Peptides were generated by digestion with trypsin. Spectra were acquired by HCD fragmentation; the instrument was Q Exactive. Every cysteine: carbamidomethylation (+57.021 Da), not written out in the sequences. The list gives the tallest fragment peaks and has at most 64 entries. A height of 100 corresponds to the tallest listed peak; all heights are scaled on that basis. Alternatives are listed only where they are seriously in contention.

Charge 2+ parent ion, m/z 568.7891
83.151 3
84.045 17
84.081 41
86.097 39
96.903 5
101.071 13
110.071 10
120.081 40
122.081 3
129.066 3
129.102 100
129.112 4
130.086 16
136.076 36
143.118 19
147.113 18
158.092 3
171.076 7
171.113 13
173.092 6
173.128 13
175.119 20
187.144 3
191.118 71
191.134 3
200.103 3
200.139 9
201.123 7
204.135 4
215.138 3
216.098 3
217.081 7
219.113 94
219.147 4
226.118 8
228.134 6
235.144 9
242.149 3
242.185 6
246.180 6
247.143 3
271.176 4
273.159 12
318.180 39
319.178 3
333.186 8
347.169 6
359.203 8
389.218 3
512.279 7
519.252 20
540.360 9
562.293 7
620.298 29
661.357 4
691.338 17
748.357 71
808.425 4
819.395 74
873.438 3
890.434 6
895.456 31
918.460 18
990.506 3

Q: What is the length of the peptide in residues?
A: It has 12 residues.

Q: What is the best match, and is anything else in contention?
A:
1) AFVAGATGETGR: 0.99

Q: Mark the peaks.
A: imm. E-H2O 84.045, AG-CO internal 101.071, imm. F 120.081, AG internal 129.066, imm. R 129.112, VA-CO internal 143.118, y1-NH3 158.092, VA internal 171.113, AT internal 173.092, y1 175.119, a2 191.118, AGA internal 200.103, b2 219.113, FV-CO internal 219.147, VAG internal 228.134, FV internal 247.143, b3 318.180, y3 333.186, b4 389.218, y5 519.252, y6 620.298, y7 691.338, y8 748.357, y9 819.395, y10 918.460

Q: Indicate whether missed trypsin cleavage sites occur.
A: None.